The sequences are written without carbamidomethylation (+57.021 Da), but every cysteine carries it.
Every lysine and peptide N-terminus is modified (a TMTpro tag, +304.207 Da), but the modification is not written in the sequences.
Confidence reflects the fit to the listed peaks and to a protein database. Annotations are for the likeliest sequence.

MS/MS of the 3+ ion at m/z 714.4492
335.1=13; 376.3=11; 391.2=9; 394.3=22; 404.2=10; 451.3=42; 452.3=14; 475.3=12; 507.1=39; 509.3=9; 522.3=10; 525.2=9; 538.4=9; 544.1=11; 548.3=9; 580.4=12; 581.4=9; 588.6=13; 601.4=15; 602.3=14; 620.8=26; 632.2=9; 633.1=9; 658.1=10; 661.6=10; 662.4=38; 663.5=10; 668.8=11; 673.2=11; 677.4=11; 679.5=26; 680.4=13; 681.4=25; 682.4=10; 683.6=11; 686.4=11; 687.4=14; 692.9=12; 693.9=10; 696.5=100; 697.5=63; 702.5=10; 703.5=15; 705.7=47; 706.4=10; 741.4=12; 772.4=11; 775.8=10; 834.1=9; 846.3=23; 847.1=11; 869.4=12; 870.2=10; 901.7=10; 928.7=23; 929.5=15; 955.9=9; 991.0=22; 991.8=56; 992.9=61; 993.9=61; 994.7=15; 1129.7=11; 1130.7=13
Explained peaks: [(451.3, "y1 +K"), (580.4, "y2 +E"), (507.1, "y3 2+ +K"), (620.8, "y5 2+ +LD"), (834.1, "y9 2+"), (404.2, "b1 +V"), (475.3, "b2 +A"), (588.6, "b3 +I"), (901.7, "b6 +LAE"), (1129.7, "b8 +LD"), (846.3, "b10 2+ +KE"), (376.3, "a1"), (772.4, "b5 or b9-H2O 2+"), (452.3, "y1 isotope")]
Proposed peptides:
1. VAILAELDKEK [99%]
PTMs: only the fixed ones | Calculated mass: 2140.3289 Da | Error: -1.5 ppm | Matched intensity: 20% | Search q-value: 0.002 | Organism: Homo sapiens | Measured neutral mass: 2140.326 Da

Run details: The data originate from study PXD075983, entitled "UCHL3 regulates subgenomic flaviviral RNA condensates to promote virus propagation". The sample is from Homo sapiens. Sample conditions: strain: HEK293; material: streptavidin pulldown of cell lysate; extract: biotinylated proteins (BASU proximity labelling, streptavidin enrichment); mixed conditions: ZIKV sfRNA-BoxB or control RNA motif, Zika virus or mock infection. The protein sample was treated with trypsin for digestion. Data were collected with CID fragmentation on Q Exactive HF. Expect fragment mass errors of up to 0.5 m/z.